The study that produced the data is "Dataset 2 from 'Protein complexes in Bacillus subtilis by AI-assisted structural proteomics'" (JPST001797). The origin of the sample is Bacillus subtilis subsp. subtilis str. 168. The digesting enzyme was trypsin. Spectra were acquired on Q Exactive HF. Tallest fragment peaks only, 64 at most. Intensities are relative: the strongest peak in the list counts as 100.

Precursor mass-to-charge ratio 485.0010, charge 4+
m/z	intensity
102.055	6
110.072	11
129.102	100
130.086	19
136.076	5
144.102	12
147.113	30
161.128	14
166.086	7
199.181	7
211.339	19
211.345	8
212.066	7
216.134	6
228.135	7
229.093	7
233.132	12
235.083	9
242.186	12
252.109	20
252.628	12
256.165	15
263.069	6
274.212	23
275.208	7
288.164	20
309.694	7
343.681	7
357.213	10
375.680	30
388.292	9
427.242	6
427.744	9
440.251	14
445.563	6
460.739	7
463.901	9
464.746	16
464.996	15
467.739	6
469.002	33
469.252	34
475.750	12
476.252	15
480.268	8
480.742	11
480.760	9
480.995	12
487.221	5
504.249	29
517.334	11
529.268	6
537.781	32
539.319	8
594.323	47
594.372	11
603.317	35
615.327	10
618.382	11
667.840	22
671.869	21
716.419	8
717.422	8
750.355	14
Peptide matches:
1) KIDM(+15.99)VM(+15.99)INNNNTELKK: 0.99
Calculated mass: 1935.9758 Da | Matched intensity: 62% | Bonds covered: 12 of 15 | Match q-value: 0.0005 | Species: Bacillus subtilis
Fragment annotation: 102.055 Imm-E; 129.102 y1-H2O; 130.086 y1-NH3; 147.113 y1; 242.186 b2; 252.628 b4++; 275.208 y2; 309.694 y5++; 357.213 b3; 375.680 b6++; 388.292 y3; 440.251 b4-CH4SO; 445.563 y11+++; 469.002 prec-CH4SO++++; 469.252 prec-CH4SO++++ M+1; 476.252 a4; 480.742 prec-NH3++++; 480.760 y8++; 480.995 prec-NH3++++ M+1; 487.221 b4-NH3; 504.249 b4; 517.334 y4; 529.268 y9-NH3++; 537.781 y9++; 539.319 b5-CH4SO; 594.323 y10++; 603.317 b5; 618.382 y5; 667.840 y11++; 750.355 b6